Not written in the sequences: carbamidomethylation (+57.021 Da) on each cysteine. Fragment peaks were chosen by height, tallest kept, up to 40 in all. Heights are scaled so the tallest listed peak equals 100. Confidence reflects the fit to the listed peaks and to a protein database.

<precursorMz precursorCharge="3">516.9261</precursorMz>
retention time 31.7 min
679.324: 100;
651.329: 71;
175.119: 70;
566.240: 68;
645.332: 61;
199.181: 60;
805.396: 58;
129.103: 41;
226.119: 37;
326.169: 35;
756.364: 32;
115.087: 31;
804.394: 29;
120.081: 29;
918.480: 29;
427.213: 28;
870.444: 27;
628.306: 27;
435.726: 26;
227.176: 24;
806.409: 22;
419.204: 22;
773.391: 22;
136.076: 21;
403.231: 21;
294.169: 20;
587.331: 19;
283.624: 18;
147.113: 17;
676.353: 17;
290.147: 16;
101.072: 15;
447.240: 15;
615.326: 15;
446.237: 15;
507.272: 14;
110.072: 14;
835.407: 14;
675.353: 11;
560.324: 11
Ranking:
1. FRDM(+15.99)LPQQNIDR (confidence 99%)
Molecular formula: C65H105N21O21S; Monoisotopic mass: 1547.7515 Da; Mass error: +3.2 ppm; Stretches of unproven order: F1-D3, Q8-N9
Fragment ions: immonium Q (101.072), immonium F (120.081), y1 (175.119), PQ internal (226.119), b4^2+ (283.624), y2 (290.147), y3 (403.231), b3 (419.204), y7-17^2+ (427.213), y7^2+ (435.726), b4 (566.240), b5-64 (615.326), y5-17 (628.306), y5 (645.332), a5 (651.329), b5 (679.324), y6-17 (756.364), y6 (773.391), y7 (870.444)

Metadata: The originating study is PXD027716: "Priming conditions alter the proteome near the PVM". Biological source: Mus musculus. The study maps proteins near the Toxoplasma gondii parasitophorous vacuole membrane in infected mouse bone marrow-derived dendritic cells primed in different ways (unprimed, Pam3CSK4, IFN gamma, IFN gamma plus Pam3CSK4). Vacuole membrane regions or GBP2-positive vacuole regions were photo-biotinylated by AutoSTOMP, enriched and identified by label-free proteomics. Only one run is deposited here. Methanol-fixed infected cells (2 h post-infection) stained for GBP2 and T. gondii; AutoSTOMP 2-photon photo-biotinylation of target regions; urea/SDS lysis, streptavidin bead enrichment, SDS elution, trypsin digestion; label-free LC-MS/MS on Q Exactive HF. Sample details: strain: T. gondii ME49 expressing GFP and luciferase; material: bone marrow-derived dendritic cells; treatment: Toxoplasma gondii infection; time: 2 h post-infection. Proteolysis: trypsin. Which instrument and fragmentation? Q Exactive HF and HCD.